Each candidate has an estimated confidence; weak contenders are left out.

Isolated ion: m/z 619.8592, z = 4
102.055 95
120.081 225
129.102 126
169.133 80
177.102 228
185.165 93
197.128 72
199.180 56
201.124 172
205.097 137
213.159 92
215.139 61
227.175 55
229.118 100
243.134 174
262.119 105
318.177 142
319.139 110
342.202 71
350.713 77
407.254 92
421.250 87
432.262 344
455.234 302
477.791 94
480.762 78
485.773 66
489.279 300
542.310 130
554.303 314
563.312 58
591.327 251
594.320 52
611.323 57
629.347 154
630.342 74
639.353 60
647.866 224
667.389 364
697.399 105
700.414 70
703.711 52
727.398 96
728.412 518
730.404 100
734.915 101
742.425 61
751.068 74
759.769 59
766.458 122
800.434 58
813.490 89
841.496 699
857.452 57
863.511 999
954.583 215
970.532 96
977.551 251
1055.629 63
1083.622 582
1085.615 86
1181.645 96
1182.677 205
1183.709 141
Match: LMRDIVLLEVLGFNPVIVHGGGK
ID confidence: 0.99
Next best: none found
Elemental formula: C114H190N30O29S; Calculated mass: 2475.4036 Da; Precursor mass error: +1.7 ppm; Bond coverage: 15 of 22; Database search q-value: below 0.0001; Protein: Acetylglutamate kinase (argB, B2URE3); Precursor neutral mass: 2475.408 Da
Annotation:
102.055 95 imm. E
120.081 225 imm. F
129.102 126 y1-H2O
169.133 80 int(PV-CO)
177.102 228 int(GF-CO)
185.165 93 int(IV-CO)
197.128 72 int(PV)
199.180 56 int(LL-CO)
201.124 172 b3++
205.097 137 int(GF)
213.159 92 int(IV)
215.139 61 int(LE-CO)
227.175 55 int(LL)
229.118 100 int(DI)
243.134 174 int(LE)
262.119 105 int(FN)
318.177 142 y4
319.139 110 int(GFN)
342.202 71 int(LEV)
350.713 77 ?
407.254 92 ?
421.250 87 b7++
432.262 344 y9++
455.234 302 y5
477.791 94 b8++
480.762 78 y10-NH3++
485.773 66 ?
489.279 300 y10++
542.310 130 b9++
554.303 314 y6
563.312 58 ?
591.327 251 y12++
594.320 52 ?
611.323 57 b5-H2O
629.347 154 b5
630.342 74 ?
639.353 60 y13-NH3++
647.866 224 y13++
667.389 364 y7
697.399 105 y14++
700.414 70 a6
703.711 52 ?
727.398 96 ?
728.412 518 b6
730.404 100 ?
734.915 101 ?
742.425 61 ?
751.068 74 ?
759.769 59 ?
766.458 122 y8
800.434 58 ?
813.490 89 ?
841.496 699 b7
857.452 57 ?
863.511 999 y9
954.583 215 b8
970.532 96 ?
977.551 251 y10
1055.629 63 a9
1083.622 582 b9
1085.615 86 ?
1181.645 96 y12
1182.677 205 b10
1183.709 141 ?

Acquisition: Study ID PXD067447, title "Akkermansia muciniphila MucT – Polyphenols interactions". The sample was taken from Akkermansia muciniphila ATCC BAA-835. Experimental condition: strain: MucT (ATCC BAA-835); material: cells; medium: basal medium; treatment: vehicle control; time: 12 h. The digestion used trypsin. Which instrument and fragmentation? Orbitrap Exploris 480 and HCD.